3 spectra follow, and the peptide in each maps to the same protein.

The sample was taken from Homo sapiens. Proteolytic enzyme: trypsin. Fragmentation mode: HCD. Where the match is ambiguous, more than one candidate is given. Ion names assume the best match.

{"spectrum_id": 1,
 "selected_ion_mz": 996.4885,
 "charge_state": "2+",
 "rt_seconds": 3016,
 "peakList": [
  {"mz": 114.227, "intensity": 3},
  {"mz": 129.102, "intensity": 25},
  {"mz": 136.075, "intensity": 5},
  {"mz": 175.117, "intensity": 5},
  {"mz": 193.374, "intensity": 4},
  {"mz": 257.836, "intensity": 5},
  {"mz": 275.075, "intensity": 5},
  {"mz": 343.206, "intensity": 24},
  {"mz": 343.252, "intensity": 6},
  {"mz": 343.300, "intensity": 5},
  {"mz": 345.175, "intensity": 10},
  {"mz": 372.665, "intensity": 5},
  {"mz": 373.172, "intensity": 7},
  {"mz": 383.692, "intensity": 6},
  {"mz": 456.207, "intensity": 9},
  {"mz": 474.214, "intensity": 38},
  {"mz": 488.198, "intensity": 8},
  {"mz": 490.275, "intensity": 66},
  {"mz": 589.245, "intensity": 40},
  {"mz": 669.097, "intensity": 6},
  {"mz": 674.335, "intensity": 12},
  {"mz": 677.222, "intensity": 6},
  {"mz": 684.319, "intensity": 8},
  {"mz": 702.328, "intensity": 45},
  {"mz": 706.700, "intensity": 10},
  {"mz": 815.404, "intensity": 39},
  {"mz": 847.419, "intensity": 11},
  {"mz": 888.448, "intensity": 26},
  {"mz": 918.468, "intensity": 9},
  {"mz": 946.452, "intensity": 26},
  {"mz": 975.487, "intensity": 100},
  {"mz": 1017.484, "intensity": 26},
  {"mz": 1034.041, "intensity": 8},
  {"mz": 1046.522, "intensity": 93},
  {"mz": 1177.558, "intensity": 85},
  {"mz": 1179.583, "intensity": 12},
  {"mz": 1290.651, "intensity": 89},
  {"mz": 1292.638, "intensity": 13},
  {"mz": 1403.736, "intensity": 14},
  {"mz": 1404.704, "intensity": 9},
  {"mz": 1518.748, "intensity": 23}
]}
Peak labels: y1 175.117, y3 343.206, y4 490.275, y7 847.419, y8 918.468, y9 975.487, y10 1046.522, y11 1177.558, y12 1290.651, y13 1403.736, y14 1518.748, y16^2 888.448, b3 345.175, b4 474.214, b5 589.245, b6 702.328, b7 815.404, b8 946.452, b9 1017.484, b4-H2O 456.207, b6-H2O 684.319, a6 674.335, internal-DKE 373.172, internal-DKED 488.198
Interpretation: TDKEDILMAGALEDFPAR - 0.99

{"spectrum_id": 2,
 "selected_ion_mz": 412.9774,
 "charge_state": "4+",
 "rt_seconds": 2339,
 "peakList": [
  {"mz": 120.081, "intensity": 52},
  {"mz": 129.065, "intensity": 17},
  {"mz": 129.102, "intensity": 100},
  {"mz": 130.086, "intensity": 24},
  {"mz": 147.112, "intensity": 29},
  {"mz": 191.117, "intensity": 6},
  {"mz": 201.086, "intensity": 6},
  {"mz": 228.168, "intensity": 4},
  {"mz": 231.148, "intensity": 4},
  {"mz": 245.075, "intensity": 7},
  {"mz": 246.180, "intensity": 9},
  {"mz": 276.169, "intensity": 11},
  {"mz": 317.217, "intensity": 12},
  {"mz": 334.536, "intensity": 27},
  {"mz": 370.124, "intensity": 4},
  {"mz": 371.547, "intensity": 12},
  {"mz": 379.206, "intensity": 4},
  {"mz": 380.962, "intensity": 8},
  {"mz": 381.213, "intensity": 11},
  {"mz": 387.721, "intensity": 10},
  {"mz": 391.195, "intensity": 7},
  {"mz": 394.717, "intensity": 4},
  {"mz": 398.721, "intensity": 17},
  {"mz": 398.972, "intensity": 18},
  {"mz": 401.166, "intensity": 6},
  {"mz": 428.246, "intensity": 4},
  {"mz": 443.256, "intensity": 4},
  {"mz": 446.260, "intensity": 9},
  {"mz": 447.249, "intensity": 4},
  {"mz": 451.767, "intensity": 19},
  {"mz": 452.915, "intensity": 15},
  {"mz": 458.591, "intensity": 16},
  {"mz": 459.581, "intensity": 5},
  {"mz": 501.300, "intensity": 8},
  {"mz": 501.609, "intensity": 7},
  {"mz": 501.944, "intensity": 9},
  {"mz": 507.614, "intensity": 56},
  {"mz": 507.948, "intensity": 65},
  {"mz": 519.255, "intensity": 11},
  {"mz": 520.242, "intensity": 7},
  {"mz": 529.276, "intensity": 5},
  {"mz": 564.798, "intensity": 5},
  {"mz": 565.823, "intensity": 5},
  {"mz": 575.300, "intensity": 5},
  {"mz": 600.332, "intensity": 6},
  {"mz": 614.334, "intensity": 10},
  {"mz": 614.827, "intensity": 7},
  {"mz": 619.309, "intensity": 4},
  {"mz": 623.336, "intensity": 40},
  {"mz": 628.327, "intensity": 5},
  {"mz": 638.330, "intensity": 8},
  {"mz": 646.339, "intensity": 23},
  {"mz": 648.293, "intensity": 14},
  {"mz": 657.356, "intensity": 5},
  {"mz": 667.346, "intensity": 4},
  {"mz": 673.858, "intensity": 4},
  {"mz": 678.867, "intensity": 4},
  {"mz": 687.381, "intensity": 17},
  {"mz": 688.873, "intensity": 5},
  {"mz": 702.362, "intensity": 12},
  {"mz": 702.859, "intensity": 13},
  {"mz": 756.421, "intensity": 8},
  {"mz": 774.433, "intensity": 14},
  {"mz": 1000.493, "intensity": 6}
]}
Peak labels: y1 147.112, y2 246.180, y3 317.217, y4 446.260, y5 575.300, y6 646.339, y7 774.433, y7^2 387.721, y8^2 451.767, y9^2 501.300, y9^3 334.536, y10^2 565.823, y11^2 623.336, y12^2 687.381, y12^3 458.591, y13^3 507.614, y13^4 380.962, y14^4 398.721, b2 129.065, b5 519.255, b6 648.293, b13^2 702.362, y1-H2O 129.102, y1-NH3 130.086, y2-H2O 228.168, y4-H2O 428.246, y6-H2O 628.327, y7-H2O 756.421, y7-NH3^2 379.206, y8-NH3^2 443.256, y11-H2O^2 614.334, y11-NH3^2 614.827, y12-NH3^2 678.867, internal-AE 201.086, internal-DE 245.075, internal-FK 276.169, internal-FKD 391.195, internal-AEEA 401.166, internal-FKDE 520.242, imm. F 120.081, y13^4 isotope 381.213, y14^4 isotope 398.972, y13^3 isotope 507.948, b13^2 isotope 702.859
Interpretation: GAFKDEVKKAEEAVK - 0.99

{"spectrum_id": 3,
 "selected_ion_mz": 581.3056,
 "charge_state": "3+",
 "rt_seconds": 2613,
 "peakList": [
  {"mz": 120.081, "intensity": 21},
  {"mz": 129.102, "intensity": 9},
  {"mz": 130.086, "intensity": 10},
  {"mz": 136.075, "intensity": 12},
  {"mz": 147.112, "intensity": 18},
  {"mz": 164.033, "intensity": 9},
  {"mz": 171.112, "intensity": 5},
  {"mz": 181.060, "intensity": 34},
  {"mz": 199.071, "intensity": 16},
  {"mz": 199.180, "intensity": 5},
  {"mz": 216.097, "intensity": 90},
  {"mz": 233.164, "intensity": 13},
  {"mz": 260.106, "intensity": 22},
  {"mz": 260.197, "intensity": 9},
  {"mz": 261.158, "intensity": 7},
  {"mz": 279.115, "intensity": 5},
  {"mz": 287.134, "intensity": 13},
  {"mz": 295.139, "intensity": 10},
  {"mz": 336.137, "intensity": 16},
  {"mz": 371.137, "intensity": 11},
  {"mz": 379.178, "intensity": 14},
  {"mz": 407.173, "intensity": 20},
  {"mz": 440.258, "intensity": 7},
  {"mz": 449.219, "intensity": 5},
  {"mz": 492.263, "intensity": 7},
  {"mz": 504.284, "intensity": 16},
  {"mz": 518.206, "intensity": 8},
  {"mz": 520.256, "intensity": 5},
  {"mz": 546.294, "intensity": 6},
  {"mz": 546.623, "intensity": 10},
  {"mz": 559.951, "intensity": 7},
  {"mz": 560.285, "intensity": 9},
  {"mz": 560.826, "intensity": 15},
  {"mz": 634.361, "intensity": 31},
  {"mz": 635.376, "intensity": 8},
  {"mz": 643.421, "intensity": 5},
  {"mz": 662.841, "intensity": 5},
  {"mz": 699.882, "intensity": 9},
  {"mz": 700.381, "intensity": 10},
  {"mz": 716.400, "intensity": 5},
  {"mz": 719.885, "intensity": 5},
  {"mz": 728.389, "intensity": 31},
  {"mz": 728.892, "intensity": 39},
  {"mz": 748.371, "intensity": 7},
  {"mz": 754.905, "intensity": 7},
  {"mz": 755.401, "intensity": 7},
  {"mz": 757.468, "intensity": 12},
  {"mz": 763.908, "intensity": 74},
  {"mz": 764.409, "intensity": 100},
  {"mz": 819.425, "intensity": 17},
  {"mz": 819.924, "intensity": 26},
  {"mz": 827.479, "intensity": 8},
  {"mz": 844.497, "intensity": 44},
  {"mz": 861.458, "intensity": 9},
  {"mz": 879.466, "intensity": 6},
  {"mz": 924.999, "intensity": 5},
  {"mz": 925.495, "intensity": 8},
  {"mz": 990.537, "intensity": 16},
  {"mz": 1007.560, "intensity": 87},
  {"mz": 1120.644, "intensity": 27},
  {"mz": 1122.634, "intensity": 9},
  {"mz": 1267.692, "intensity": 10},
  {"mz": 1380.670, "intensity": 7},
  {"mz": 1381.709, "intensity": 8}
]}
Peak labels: y1 147.112, y2 260.197, y5 643.421, y6 757.468, y7 844.497, y8 1007.560, y8^2 504.284, y9 1120.644, y9^2 560.826, y10^2 634.361, y11^2 699.882, y12^2 728.389, y13^2 763.908, b2 216.097, b3 287.134, y1-H2O 129.102, y1-NH3 130.086, y7-NH3 827.479, y8-NH3 990.537, y13-H2O^2 754.905, y13-NH3^2 755.401, y14-NH3^2 819.425, b2-NH3 199.071, internal-FI-CO 233.164, internal-AGM 260.106, internal-FI 261.158, internal-MF 279.115, internal-GMF 336.137, internal-AGMF 407.173, internal-GMFI 449.219, imm. F 120.081, imm. Y 136.075, y11^2 isotope 700.381, y12^2 isotope 728.892, y13^2 isotope 764.409, y14-NH3^2 isotope 819.924
Interpretation: SQAGMFIYSNNRLIK - 0.99

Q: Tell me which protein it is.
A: MORC family CW-type zinc finger protein 1 (MORC1, Q86VD1).

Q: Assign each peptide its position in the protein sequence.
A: TDKEDILMAGALEDFPAR (217-234), GAFKDEVKKAEEAVK (283-297), SQAGMFIYSNNRLIK (364-378).

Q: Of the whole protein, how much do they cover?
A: 5%, that is 48 of 984 residues.